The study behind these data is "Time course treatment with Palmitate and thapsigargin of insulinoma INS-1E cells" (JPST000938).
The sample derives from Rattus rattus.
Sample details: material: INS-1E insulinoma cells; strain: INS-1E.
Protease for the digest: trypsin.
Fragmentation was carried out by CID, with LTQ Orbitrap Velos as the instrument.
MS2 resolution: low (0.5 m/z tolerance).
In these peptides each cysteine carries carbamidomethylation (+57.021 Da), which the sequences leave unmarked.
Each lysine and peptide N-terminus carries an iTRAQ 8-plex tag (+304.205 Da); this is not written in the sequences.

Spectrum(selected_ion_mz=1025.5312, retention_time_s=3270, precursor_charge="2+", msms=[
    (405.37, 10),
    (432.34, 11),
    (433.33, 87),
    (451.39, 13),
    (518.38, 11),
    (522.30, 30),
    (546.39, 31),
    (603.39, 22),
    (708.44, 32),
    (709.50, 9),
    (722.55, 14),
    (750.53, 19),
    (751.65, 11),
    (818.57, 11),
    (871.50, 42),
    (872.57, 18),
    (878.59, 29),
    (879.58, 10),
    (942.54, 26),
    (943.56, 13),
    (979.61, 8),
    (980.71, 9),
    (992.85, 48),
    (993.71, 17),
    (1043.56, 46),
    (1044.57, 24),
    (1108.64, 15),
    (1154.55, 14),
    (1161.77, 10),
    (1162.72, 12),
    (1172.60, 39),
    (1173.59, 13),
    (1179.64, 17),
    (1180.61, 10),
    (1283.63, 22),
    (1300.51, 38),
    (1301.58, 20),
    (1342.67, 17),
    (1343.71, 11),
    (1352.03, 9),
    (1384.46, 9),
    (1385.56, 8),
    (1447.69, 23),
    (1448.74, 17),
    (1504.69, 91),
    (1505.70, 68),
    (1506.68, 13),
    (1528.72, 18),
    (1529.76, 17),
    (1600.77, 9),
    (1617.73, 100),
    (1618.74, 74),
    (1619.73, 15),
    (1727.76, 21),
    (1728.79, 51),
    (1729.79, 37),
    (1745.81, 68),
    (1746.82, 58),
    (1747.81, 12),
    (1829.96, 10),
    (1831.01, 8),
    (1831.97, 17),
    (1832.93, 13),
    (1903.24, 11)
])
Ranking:
1) QLGFQETAYGEFLSR	99%
Modifications: only the fixed ones
Theoretical neutral mass: 2049.0474 Da
Precursor mass error: +0.2 ppm
Intensity explained: 70%
From protein: GTPase activating protein and VPS9 domains 1 (Gapvd1, A0A8I5Y674)
Peak labels: 405.37: a1, 433.33: b1, 518.38: a2, 522.30: y4, 546.39: b2, 603.39: b3, 708.44: y6, 709.50: y6 isotope, 722.55: a4, 750.53: b4, 751.65: b4 isotope, 871.50: y7, 872.57: y7 isotope, 878.59: b5, 879.58: b5 isotope, 942.54: y8, 943.56: y8 isotope, 979.61: a6, 1043.56: y9, 1044.57: y9 isotope, 1108.64: b7, 1154.55: y10-H2O, 1162.72: b8-NH3, 1172.60: y10, 1173.59: y10 isotope, 1179.64: b8, 1180.61: b8 isotope, 1283.63: y11-NH3, 1300.51: y11, 1301.58: y11 isotope, 1342.67: b9, 1343.71: b9 isotope, 1447.69: y12, 1448.74: y12 isotope, 1504.69: y13, 1505.70: y13 isotope, 1528.72: b11, 1529.76: b11 isotope, 1600.77: y14-NH3, 1617.73: y14, 1618.74: y14 isotope